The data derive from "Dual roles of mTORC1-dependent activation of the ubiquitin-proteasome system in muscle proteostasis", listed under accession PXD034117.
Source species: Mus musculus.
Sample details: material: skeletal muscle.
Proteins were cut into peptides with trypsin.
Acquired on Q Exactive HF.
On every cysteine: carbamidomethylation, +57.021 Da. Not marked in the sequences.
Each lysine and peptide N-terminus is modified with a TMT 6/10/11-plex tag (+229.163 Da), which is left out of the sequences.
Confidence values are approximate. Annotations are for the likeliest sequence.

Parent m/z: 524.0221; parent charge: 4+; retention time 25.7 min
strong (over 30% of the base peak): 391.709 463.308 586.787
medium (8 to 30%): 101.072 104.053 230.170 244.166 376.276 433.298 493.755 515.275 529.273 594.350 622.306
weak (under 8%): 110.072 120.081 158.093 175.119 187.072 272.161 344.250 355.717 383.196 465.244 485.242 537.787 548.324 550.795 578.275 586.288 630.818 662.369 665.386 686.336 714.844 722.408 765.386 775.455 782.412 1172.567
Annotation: [(101.072, "Q immonium"), (104.053, "M immonium"), (110.072, "H immonium"), (120.081, "F immonium"), (187.072, "internal-AD"), (230.170, "whole tag"), (376.276, "y1"), (383.196, "b5-NH3²⁺"), (391.709, "b5²⁺"), (463.308, "y2"), (465.244, "b6²⁺"), (485.242, "b7-NH3²⁺"), (493.755, "b7²⁺"), (529.273, "b8²⁺"), (578.275, "b9-NH3²⁺"), (586.787, "b9²⁺"), (594.350, "y3"), (622.306, "b10²⁺"), (665.386, "y4"), (686.336, "b11²⁺"), (714.844, "b12²⁺"), (722.408, "y5"), (765.386, "b5-NH3"), (782.412, "b5"), (1172.567, "b9")]
Best candidate: RHSGDFGADAQGAMSK
P(correct): 0.99
PTMs: only the fixed ones; Chemical formula: C82[13C]8H143N25[15N]2O28S; Share of listed intensity explained: 84%; Cleavages seen: 11 of 15; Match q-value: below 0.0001; Protein: Myoglobin (Mb, P04247); Protein's organism: Mus musculus